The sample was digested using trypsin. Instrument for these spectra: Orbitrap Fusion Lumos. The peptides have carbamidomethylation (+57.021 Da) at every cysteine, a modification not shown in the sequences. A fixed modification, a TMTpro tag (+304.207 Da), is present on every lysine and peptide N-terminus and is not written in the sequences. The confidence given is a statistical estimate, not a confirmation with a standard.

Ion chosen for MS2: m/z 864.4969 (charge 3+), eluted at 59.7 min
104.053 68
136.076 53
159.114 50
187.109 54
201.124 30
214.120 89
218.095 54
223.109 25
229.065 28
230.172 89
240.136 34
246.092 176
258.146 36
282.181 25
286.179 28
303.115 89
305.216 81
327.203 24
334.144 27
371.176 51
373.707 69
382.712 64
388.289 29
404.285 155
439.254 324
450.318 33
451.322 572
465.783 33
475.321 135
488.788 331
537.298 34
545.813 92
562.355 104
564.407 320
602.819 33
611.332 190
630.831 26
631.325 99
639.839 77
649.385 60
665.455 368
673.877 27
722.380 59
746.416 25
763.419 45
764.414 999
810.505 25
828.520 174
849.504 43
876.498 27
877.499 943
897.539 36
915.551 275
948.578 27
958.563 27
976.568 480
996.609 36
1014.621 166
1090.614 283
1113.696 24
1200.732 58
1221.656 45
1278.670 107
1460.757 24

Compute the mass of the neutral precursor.
With 1.00728 as the proton mass, (m/z − 1.00728) × 3 = 2590.469 Da.

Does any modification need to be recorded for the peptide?
No reportable modification.

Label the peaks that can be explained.
mz,ion
104.053,Imm-M
136.076,Imm-Y
159.114,internal SV-CO
187.109,internal SV
201.124,internal IS
214.120,internal VN
218.095,internal NM-CO
240.136,internal GIS-H2O
246.092,internal NM
258.146,internal GIS
286.179,internal SVV
303.115,internal NMG
305.216,tag ion
327.203,internal LVN
404.285,b(1)+
451.322,y(1)+
475.321,b(2)+
562.355,b(3)+
564.407,y(2)+
649.385,b(4)+
665.455,y(3)+
764.414,b(5)+
810.505,y(4)-H2O+
828.520,y(4)+
849.504,a(6)+
877.499,b(6)+
897.539,y(5)-H2O+
915.551,y(5)+
948.578,a(7)+
958.563,b(7)-H2O+
976.568,b(7)+
996.609,y(6)-H2O+
1014.621,y(6)+
1090.614,b(8)+
1113.696,y(7)+
1200.732,y(8)+
1221.656,b(9)+
1278.670,b(10)+

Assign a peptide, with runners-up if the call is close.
{"VASSDLVNMGISVVSYTLK": "almost certain"}